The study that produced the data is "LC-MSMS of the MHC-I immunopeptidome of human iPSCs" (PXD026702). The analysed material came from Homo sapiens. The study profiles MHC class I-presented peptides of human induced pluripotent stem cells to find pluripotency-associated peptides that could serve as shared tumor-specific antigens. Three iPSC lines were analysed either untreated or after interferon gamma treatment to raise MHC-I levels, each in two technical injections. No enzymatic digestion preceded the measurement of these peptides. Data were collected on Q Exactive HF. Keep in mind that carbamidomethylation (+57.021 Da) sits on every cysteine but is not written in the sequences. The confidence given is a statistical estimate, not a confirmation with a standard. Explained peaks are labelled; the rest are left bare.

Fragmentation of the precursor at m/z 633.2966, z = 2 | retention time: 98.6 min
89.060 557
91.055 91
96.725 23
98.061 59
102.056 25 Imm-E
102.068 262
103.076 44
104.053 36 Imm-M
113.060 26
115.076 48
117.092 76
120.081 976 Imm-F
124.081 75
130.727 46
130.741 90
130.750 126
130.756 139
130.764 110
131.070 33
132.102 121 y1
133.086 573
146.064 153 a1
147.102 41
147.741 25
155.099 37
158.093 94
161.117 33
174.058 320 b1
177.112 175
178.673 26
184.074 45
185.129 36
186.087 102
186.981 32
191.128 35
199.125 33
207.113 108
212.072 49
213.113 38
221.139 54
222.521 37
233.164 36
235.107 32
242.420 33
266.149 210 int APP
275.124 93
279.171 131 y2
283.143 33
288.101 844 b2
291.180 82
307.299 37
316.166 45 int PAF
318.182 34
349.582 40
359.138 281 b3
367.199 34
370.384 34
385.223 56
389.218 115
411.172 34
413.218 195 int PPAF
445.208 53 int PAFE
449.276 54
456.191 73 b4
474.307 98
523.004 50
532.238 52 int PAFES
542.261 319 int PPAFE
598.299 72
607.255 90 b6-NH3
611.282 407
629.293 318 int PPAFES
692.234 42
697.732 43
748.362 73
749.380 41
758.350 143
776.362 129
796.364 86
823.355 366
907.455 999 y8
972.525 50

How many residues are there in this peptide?
11 residues long.

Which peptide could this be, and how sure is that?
{"(+42.01)-MNAPPAFESFL": 0.98}

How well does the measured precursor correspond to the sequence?
The error is -0.9 ppm, given a calculated m/z of 633.2972.

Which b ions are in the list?
b1, b2, b3 and b4.

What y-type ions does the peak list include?
y1, y2 and y8.